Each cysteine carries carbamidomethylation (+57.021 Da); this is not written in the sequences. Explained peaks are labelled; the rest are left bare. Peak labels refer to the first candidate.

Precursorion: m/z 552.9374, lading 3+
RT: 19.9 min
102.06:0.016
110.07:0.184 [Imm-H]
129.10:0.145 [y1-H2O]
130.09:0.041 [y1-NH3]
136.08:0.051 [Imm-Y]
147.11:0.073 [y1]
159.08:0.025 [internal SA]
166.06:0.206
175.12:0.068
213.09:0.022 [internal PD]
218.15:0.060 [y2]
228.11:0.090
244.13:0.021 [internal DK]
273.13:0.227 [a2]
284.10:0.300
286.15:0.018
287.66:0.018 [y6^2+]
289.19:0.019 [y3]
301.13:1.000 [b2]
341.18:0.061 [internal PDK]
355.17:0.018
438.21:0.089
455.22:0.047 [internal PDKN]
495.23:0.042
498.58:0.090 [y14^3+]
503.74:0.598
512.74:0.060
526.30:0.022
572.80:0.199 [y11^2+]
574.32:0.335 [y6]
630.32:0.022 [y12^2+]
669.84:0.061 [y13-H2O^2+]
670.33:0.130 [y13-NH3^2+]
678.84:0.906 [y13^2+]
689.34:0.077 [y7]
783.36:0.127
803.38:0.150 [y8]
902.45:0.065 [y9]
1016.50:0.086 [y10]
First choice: YHPDKNVNDPTSAAK - 0.99
PTMs: none
Formula: C71H109N21O25
Theoretical neutral mass: 1655.7903 Da
Intensity explained: 71%
Bond coverage: 12 of 14
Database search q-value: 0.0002
Source protein: DnaJ domain-containing protein (BN1205_073760, B9PKL4)
Residues: 157-171
Taxon: Toxoplasma gondii
Neutral mass: 1655.790 Da
Residues the ladder does not order: P10-S12

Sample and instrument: Organism of origin: Toxoplasma gondii RH. Experimental condition: strain: RH Δku80 TATi; material: tachyzoites; treatment: biotin; dose: 150 µM; time: 24 h; medium: ED1 medium in human foreskin fibroblasts; extract: streptavidin pulldown. Cleavage enzyme: trypsin. Note that the instrument was Q Exactive.